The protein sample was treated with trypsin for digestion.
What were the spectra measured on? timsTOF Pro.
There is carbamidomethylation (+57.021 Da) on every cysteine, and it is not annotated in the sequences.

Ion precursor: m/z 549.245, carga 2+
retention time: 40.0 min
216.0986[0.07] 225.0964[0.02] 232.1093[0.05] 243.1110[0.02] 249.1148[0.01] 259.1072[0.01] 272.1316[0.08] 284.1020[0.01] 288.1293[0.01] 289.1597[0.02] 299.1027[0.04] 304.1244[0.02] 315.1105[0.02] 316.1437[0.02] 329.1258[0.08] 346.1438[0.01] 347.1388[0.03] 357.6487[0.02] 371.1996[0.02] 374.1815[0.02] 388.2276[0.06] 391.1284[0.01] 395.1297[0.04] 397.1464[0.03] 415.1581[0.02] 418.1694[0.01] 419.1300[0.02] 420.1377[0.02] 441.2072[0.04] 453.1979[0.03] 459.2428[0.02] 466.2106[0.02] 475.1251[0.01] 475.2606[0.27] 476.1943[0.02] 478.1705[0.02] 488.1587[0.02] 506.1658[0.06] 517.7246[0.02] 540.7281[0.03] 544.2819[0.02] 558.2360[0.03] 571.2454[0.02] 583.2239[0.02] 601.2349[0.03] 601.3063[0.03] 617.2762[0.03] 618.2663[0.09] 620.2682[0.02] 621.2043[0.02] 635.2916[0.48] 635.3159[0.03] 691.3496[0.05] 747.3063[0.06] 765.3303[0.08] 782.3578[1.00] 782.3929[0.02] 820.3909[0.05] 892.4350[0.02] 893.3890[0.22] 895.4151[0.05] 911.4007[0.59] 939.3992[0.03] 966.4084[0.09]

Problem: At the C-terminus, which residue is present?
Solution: Residue: arginine (R).

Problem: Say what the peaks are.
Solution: 289.1597 y2 +NR; 388.2276 y3 +V; 475.2606 y4 +S; 635.2916 y5 +C; 782.3578 y6 +F; 911.4007 y7 +E; 272.1316 y2-NH3; 371.1996 y3-NH3; 617.2762 y5-H2O; 618.2663 y5-NH3; 765.3303 y6-NH3; 893.3890 y7-H2O; 540.7281 precursor-NH3++; 329.1258 internal CSV-H2O; 347.1388 internal CSV

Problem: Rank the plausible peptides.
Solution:
- WEFCSVNR: 0.99

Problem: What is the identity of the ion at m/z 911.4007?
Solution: The m/z 911.4007 peak is y7, meaning the last 7 residues (EFCSVNR), charge 1+.

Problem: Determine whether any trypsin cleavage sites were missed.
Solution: Missed cleavages: none.

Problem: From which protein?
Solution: Plasminogen (LOC110529597, A0A8C7WIX3, Oncorhynchus mykiss), residues 439 to 446; it is shared, with other genes numbering 3.